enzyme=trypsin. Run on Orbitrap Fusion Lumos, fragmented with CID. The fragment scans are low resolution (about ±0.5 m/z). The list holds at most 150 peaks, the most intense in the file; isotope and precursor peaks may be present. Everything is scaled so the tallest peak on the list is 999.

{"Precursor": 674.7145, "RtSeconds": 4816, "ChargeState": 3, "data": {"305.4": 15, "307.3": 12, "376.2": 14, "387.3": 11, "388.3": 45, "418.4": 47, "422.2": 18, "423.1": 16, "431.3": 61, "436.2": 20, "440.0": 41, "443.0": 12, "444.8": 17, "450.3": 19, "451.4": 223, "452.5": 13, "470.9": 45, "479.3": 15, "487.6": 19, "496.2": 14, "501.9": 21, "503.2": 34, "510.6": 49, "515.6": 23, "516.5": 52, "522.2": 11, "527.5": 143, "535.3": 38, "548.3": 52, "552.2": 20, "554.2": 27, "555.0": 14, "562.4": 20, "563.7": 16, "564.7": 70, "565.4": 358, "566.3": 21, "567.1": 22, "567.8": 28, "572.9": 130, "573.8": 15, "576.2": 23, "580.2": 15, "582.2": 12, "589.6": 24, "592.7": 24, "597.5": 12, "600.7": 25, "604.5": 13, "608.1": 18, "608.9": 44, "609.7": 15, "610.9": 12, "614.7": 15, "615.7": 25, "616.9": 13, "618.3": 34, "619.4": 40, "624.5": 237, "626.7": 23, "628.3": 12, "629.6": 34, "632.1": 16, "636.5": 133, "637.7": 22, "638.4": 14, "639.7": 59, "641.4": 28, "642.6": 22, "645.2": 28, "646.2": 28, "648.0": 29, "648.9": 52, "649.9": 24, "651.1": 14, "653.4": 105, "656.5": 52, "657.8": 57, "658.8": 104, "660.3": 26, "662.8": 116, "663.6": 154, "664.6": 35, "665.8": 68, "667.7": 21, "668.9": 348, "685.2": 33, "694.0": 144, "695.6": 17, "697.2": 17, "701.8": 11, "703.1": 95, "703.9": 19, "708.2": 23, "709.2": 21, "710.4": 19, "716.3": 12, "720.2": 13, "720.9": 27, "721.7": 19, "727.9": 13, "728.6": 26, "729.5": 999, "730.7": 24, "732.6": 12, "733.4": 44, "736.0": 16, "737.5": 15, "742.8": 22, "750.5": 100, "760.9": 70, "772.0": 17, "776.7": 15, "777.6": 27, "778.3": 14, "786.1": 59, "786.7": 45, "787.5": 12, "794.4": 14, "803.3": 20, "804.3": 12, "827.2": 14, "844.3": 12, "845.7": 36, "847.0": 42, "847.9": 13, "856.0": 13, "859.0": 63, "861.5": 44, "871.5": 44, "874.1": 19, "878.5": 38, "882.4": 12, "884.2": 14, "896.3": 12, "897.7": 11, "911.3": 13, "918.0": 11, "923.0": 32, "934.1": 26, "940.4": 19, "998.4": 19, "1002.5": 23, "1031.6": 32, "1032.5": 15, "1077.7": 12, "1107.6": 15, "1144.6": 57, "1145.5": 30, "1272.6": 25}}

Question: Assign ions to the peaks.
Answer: 451.4 y1; 565.4 y2; 636.5 y3; 750.5 y4; 878.5 y5; 418.4 b1; 871.5 b5; 1031.6 b6; 572.9 b7++; 694.0 b9++; 729.5 b10++; 733.4 y4-NH3; 861.5 y5-NH3; 668.9 precursor-H2O+++; 452.5 y1 iso1; 566.3 y2 iso1; 1032.5 b6 iso1

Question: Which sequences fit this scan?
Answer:
1) [TMTpro]-LPNLEC[Carbamidomethyl]IQNANK[TMTpro] (99%)

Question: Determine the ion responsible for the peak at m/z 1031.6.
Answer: m/z 1031.6 is b6: the first 6 residues (LPNLEC), charge 1+.

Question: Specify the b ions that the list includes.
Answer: b1, b5, b6, b7, b9 and b10.

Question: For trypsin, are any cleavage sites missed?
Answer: No, none.